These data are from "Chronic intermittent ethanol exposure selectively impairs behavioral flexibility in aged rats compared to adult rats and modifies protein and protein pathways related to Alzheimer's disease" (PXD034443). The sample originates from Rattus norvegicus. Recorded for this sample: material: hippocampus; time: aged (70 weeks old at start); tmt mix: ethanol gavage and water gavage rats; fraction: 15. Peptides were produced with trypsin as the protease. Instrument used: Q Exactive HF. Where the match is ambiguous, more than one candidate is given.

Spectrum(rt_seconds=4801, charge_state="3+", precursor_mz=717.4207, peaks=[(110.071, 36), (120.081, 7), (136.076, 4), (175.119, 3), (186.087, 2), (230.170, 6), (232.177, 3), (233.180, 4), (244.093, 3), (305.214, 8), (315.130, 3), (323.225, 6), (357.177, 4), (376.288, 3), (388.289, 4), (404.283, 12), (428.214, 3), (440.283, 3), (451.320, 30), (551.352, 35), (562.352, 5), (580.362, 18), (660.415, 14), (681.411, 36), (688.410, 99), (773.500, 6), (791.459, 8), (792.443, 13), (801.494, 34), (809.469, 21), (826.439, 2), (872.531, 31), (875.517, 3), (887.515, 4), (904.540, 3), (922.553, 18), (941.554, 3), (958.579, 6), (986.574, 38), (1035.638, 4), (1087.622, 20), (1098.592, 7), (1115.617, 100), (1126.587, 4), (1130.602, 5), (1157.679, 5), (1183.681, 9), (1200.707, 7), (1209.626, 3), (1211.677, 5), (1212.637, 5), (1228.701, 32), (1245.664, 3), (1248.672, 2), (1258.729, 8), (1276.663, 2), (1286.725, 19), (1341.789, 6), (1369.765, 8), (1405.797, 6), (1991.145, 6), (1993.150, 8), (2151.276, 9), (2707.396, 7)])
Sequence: [TMTpro]-VFHIANELLQTEK[TMTpro]
Confidence: confident, 99%
PTMs: a TMTpro tag on the N-terminus and a TMTpro tag on K13
Formula: C86[13C]14H162N20[15N]4O27
Explained intensity: 82%
Cleavages seen: 12 of 12
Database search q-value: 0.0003
Taxon: Rattus norvegicus
Measured neutral mass: 2149.240 Da
Assigned peaks: 110.071 -> H immonium, 120.081 -> F immonium, 186.087 -> int(AN), 244.093 -> int(NE), 305.214 -> whole tag, 315.130 -> int(ANE), 357.177 -> int(NEL), 376.288 -> a1, 404.283 -> b1, 428.214 -> int(IANE), 451.320 -> y1, 551.352 -> b2, 562.352 -> y2-H2O, 580.362 -> y2, 660.415 -> a3, 681.411 -> y3, 688.410 -> b3, 773.500 -> a4, 791.459 -> y4-H2O, 792.443 -> y4-NH3, 801.494 -> b4, 809.469 -> y4, 872.531 -> b5, 904.540 -> y5-H2O, 922.553 -> y5, 958.579 -> a6, 986.574 -> b6, 1035.638 -> y6, 1087.622 -> a7, 1098.592 -> b7-NH3, 1115.617 -> b7, 1200.707 -> a8, 1211.677 -> b8-NH3, 1228.701 -> b8, 1341.789 -> b9